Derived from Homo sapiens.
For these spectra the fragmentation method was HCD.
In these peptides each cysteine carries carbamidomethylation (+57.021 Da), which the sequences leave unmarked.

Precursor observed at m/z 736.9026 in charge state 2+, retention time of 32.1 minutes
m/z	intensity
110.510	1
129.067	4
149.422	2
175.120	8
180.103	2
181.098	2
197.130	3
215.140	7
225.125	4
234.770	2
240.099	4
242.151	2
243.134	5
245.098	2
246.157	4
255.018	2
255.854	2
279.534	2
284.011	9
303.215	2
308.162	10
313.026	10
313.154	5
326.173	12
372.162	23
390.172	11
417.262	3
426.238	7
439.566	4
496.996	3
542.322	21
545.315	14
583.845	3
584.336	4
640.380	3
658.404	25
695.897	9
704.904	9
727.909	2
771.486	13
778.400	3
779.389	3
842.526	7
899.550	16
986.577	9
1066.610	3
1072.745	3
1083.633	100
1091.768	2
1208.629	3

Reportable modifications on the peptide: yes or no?
Yes, it is modified: oxidation on M3.

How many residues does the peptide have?
Residues: 13.

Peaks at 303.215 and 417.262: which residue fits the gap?
Between the peaks lies a gap of 114.047, matching asparagine (N), for which the residue mass is 114.043.

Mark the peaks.
y1 175.120; y2 303.215; y3 417.262; y4 545.315; y5 658.404; y6 771.486; y7 842.526; y8 899.550; y9 986.577; y10 1083.633; y10(2+) 542.322; b2 243.134; b3 390.172; y10-17 1066.610; b2-18 225.125; b3-64 326.173; b3-18 372.162; a2 215.140; prec-64(2+) 704.904; prec-18(2+) 727.909; int GA 129.067; int LQ 242.151; int M(+15.99)P 245.098; int PSGA 313.154; int PSGAI 426.238

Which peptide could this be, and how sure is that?
ELM(+15.99)PSGAILQNKR, high

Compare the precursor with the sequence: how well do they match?
Using the theoretical m/z of 736.8981, one obtains an error of +6.1 ppm.

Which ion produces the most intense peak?
That's y10 at m/z 1083.633, in other words the last 10 residues (PSGAILQNKR), charge 1+.

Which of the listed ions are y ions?
y1, y2, y3, y4, y5, y6, y7, y8, y9 and y10.

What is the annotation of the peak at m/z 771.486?
At m/z 771.486: y6, corresponding to the last 6 residues (ILQNKR), charge 1+.